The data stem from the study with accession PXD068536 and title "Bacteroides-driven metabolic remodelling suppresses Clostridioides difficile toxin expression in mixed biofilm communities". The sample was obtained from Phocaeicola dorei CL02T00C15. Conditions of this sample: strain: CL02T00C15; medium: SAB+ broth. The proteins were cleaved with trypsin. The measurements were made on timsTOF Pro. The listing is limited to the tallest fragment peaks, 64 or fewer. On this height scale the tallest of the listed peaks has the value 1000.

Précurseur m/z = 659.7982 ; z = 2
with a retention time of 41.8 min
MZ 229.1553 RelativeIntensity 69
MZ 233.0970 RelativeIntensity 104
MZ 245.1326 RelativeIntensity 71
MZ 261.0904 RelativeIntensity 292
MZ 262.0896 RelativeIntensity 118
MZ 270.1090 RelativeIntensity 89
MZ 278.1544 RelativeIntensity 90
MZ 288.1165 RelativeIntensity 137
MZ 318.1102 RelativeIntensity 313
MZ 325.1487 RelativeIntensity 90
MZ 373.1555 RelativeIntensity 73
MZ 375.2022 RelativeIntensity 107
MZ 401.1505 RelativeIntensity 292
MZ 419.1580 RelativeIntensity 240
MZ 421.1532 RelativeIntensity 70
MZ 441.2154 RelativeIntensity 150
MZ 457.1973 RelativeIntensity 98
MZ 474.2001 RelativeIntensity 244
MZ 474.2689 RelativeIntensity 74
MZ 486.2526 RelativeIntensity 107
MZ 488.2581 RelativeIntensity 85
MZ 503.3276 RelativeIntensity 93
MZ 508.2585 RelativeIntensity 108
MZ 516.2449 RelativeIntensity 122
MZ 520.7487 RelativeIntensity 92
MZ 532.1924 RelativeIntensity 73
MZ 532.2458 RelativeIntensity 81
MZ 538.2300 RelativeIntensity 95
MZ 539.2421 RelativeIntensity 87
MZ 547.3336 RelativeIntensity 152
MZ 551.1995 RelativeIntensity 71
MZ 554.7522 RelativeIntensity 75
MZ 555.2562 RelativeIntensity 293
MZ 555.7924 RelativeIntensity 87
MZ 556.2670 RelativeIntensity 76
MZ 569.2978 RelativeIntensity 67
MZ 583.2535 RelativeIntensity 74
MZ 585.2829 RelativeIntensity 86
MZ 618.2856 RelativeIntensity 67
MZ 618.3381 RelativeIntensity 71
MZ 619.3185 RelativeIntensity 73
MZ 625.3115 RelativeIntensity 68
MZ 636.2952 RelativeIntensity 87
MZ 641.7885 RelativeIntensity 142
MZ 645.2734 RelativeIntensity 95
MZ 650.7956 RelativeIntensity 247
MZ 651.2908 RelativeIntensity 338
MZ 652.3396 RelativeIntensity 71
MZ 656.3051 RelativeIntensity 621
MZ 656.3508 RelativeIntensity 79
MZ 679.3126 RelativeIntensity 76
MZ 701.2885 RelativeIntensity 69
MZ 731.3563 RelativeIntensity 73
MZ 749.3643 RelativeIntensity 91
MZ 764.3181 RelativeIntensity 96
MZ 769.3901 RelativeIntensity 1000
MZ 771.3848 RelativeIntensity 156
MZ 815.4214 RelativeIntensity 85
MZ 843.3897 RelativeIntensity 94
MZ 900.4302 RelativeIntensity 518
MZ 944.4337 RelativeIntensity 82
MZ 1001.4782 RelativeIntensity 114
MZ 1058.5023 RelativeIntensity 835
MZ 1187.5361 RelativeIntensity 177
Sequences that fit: {"MEGTMLTNYMK": 0.99}
Modified residues: none
Precursor mass error: +3.9 ppm
Bonds covered: 9 of 10
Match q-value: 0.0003
Precursor neutral mass: 1317.582 Da
Order not shown by the fragments: M10-K11
Assignments:
* 769.3901 = y6
* 1058.5023 = y9
* 656.3051 = y5
* 900.4302 = y7
* 651.2908 = precursor-NH3^2
* 318.1102 = b3
* 555.2562 = y4
* 261.0904 = b2
* 401.1505 = b4-H2O
* 650.7956 = precursor-H2O^2
* 419.1580 = b4
* 1187.5361 = y10
* 441.2154 = y3
* 288.1165 = EGT internal
* 1001.4782 = y8
* 233.0970 = a2
* 764.3181 = b7
* 538.2300 = y4-NH3
* 645.2734 = b6-H2O
* 520.7487 = y9-H2O^2
* 278.1544 = y2
* 270.1090 = EGT-H2O internal
* 532.1924 = b5-H2O
* 245.1326 = ML internal